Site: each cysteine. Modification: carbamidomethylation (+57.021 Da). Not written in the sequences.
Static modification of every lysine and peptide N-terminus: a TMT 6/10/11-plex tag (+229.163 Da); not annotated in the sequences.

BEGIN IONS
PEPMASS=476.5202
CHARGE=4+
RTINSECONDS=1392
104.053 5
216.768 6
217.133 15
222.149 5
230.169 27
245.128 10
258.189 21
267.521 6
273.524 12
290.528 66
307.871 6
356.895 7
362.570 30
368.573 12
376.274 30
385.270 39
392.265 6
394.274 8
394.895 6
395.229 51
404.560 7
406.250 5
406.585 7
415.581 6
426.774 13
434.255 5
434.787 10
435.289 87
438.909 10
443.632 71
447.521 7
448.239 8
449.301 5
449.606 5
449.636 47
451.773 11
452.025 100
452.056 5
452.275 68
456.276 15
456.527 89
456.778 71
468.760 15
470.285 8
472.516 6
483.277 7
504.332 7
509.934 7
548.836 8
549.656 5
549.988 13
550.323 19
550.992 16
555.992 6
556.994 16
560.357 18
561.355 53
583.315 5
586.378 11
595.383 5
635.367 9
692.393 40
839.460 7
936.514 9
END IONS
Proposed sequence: GRKS[Phospho]PFMGQK 0.99
Mods: phosphorylation on S4
Intensity explained: 37%
Cleavages seen: 8 of 9
Protein's organism: Danio rerio
Neutral mass: 1902.052 Da
Residues the ladder does not order: G1-R2
Marked peaks: y1 = 376.274 | y2 = 504.332 | y3 = 561.355 | y4 = 692.393 | y5 = 839.460 | y6 = 936.514 | y6^2+ = 468.760 | b2^2+ = 222.149 | b3^3+ = 267.521 | b6^3+ = 404.560 | b7^3+ = 448.239 | b9^3+ = 509.934 | b3-NH3^2+ = 392.265 | b4-H3PO4^2+ = 435.289 | precursor-H3PO4^4+ = 452.025 | Imm-M = 104.053 | tag ion = 230.169 | precursor-H3PO4^4+ M+1 = 452.275

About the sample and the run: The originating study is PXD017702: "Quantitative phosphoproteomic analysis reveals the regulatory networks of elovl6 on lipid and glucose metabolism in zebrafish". Taxon: Danio rerio. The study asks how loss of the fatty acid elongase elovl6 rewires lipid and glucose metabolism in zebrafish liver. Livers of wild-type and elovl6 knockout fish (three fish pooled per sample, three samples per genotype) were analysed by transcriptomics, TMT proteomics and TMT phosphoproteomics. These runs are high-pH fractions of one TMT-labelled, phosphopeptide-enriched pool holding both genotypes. Experimental condition: material: liver; extract: IMAC phosphopeptide enrichment; tmt mix: wild type and elovl6 knockout livers. enzyme=trypsin. Fragmentation was carried out by HCD, with Q Exactive Plus as the instrument.